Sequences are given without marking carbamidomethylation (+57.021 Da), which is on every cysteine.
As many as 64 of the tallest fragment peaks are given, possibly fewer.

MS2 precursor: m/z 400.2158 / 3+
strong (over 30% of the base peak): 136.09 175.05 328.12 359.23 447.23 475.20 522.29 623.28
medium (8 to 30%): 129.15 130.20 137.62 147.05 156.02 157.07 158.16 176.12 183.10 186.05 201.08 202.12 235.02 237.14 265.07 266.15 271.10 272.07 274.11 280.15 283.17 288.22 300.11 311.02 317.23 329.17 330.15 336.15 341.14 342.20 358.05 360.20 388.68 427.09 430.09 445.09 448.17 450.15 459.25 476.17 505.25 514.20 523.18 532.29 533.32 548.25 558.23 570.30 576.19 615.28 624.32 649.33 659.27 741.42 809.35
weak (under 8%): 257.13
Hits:
1. RGNFTTYAIR (99%)
Share of listed intensity explained: 57%
Organism: Trichodesmium erythraeum
Neutral mass: 1197.626 Da
Residues whose order the peaks leave open: R1-N3
Matched peaks:
ion	m/z
b3	328.12
y4	522.29
y3	359.23
b8-H2O++ or a4	447.23
y1	175.05
Imm-Y	136.09
y5	623.28
b4	475.20
b5-H2O	558.23
y1-H2O	157.07
a3	300.11
y2-NH3	271.10
y2	288.22
y5 isotope	624.32
y3-NH3	342.20
b6-H2O	659.27
y3 isotope	360.20
b5	576.19
b4 isotope	476.17
y4-NH3	505.25
y4 isotope	523.18

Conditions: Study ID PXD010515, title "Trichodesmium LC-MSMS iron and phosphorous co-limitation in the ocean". Sample from Trichodesmium erythraeum IMS101. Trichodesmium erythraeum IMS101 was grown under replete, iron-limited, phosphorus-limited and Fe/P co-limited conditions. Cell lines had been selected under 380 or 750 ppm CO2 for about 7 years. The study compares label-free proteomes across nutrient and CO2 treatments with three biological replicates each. Proteins were cut into peptides with trypsin. Data acquired on Orbitrap Fusion. The fragment scans are low resolution (about ±0.5 m/z).